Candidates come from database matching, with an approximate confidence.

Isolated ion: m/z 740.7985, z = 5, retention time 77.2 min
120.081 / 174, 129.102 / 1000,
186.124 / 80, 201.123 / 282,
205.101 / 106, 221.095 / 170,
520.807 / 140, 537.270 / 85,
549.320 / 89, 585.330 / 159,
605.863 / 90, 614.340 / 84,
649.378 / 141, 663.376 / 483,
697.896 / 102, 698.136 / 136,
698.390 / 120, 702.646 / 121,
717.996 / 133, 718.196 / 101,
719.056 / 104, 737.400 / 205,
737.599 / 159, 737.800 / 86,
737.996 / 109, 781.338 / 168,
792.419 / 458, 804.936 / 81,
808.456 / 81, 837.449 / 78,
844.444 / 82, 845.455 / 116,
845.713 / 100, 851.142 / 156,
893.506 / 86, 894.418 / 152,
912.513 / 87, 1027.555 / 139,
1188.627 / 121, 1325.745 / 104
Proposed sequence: DLKQKIADKEGVPVDQQRLIFAGKQLEDSKTMA
ID confidence: 90%
Calculated monoisotopic mass: 3698.9665 Da
Error: -2.8 ppm
Intensity explained: 51%
Bonds covered: 9 of 32
Order not fixed by the main ion series: D1-D8, G11-V12, P13-K24, E27-D28, S29-T31, M32-A33
Ion assignments:
  221.095 y2
  537.270 y5
  781.338 y7
  894.418 y8
  792.419 y21+++
  844.444 y23+++
  912.513 b8
  520.807 b9++
  585.330 b10++
  1325.745 b12
  663.376 b12++
  893.506 b24+++
  201.123 a2
  737.400 precursor-NH3^5
  186.124 internal GK
  120.081 imm. F
  737.599 precursor-NH3^5 isotope
  737.800 precursor-NH3^5 2nd isotope
  737.996 precursor-NH3^5 3rd isotope

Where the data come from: Digestion of the proteins employed Asp-N. Acquired on Orbitrap Exploris 480 with HCD.